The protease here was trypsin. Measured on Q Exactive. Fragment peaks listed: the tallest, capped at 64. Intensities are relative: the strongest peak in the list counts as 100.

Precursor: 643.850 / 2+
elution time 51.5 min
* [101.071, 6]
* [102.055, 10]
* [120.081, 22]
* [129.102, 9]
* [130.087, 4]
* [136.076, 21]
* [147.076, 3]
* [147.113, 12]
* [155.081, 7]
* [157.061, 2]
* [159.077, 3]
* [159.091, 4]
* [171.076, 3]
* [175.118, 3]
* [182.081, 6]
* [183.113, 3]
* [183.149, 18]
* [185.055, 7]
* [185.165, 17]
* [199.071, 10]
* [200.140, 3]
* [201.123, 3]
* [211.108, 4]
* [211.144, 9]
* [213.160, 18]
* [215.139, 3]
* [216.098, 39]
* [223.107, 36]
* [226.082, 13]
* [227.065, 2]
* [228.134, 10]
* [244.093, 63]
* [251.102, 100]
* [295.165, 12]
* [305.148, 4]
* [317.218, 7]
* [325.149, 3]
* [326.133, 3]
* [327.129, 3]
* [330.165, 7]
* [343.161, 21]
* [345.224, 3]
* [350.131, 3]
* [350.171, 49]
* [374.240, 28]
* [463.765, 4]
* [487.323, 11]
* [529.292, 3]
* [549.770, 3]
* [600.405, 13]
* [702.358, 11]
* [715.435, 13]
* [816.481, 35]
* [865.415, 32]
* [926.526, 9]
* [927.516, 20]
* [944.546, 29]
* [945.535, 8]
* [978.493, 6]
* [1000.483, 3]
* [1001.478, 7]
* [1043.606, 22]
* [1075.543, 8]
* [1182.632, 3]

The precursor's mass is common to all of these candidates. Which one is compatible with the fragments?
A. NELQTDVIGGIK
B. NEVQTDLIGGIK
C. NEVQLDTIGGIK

B fits best. b and y ions matched to peaks: 6 for A, 11 for B and 9 for C.

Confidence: very strong
Annotation:
* 101.071 = imm. Q
* 102.055 = imm. E
* 129.102 = y(1)-H2O
* 130.087 = y(1)-NH3
* 147.113 = y(1)
* 200.140 = int VQ-CO
* 216.098 = a(2)
* 226.082 = b(2)-H2O
* 227.065 = b(2)-NH3
* 228.134 = int VQ
* 244.093 = b(2)
* 317.218 = y(3)
* 325.149 = b(3)-H2O
* 326.133 = b(3)-NH3
* 330.165 = int TDL
* 343.161 = b(3)
* 374.240 = y(4)
* 463.765 = y(9)-H2O(2+)
* 487.323 = y(5)
* 600.405 = y(6)
* 715.435 = y(7)
* 816.481 = y(8)
* 926.526 = y(9)-H2O
* 927.516 = y(9)-NH3
* 944.546 = y(9)
* 1043.606 = y(10)